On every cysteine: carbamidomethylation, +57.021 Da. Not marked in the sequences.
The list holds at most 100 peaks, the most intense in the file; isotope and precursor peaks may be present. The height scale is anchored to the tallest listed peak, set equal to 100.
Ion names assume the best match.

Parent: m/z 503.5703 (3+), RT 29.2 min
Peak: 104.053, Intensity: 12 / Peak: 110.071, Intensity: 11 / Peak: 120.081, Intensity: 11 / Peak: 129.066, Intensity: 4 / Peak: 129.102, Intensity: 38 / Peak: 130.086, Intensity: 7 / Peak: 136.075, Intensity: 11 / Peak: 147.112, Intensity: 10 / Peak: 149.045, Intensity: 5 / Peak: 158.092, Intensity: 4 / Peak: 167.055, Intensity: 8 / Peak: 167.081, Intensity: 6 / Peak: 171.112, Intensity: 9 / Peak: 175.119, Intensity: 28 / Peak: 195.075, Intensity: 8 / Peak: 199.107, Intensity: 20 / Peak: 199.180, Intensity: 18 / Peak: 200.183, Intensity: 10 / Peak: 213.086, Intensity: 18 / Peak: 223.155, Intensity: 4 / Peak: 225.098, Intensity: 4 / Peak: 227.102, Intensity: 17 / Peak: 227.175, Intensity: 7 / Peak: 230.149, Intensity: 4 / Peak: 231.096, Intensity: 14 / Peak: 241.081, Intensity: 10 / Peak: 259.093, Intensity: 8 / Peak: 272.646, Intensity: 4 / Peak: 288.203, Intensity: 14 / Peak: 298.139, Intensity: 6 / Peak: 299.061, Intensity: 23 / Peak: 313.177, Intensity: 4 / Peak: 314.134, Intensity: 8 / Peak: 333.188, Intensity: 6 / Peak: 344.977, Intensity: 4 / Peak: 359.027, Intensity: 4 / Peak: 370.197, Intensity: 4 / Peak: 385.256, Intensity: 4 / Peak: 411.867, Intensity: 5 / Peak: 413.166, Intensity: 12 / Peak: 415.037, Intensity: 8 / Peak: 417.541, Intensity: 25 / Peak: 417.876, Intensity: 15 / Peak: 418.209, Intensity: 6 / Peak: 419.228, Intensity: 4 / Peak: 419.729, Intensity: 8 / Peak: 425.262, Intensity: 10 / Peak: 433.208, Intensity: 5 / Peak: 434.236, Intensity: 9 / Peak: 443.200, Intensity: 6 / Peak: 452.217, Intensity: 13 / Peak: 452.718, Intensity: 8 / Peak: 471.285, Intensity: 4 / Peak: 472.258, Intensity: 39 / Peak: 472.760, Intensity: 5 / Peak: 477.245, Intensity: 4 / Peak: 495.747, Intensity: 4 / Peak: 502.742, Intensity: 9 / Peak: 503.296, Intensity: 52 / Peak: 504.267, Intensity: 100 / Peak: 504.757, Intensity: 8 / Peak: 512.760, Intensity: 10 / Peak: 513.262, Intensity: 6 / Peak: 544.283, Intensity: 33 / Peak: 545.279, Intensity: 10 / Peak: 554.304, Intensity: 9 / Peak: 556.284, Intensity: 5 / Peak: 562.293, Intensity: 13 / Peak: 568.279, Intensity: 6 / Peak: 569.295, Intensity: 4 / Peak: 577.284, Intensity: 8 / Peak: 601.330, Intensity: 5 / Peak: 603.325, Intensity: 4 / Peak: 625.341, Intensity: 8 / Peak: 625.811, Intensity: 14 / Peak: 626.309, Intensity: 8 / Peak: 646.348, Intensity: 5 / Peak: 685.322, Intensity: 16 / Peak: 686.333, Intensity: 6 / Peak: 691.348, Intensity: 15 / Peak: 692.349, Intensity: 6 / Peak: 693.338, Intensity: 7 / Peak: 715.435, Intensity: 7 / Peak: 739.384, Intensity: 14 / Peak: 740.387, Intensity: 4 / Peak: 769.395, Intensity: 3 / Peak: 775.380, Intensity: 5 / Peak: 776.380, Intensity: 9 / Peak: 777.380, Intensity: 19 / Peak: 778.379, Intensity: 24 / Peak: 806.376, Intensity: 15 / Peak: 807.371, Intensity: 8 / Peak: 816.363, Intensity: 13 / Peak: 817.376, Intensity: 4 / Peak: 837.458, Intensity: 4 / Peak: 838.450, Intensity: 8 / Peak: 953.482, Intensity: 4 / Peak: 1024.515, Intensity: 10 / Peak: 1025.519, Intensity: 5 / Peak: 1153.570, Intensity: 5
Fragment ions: 175.119 y1+ +R; 288.203 y2+ +L; 425.262 y3+ +H; 554.304 y4+ +E; 625.341 y5+ +A; 313.177 y5++; 739.384 y6+ +N; 370.197 y6++; 838.450 y7+ +V; 419.729 y7++; 953.482 y8+ +D; 477.245 y8++; 1024.515 y9+ +A; 512.760 y9++; 1153.570 y10+ +E; 577.284 y10++; 625.811 y11++ +P; 417.541 y11+++; 259.093 b2+ +EE; 158.092 y1-NH3+; 568.279 y10-H2O++; 241.081 b2-H2O+; 231.096 a2+; 298.139 internal-PEA; 413.166 internal-PEAD; 110.071 H immonium; 417.876 y11+++ 13C; 418.209 y11+++ 13C2; 513.262 y9++ 13C; 626.309 y11++ 13C; 740.387 y6+ 13C; 1025.519 y9+ 13C
Proposed sequence: EEPEADVNAEHLR
Match confidence: 0.99
Monoisotopic mass: 1507.6903 Da
Precursor error: -0.8 ppm
Bond coverage: 11 of 12
Measured neutral mass: 1507.689 Da
Order not shown by the fragments: none

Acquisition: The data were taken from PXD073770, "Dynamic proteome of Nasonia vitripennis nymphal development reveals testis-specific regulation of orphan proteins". Species sampled: Nasonia vitripennis. Protease used: trypsin. These spectra were measured on Q Exactive HF.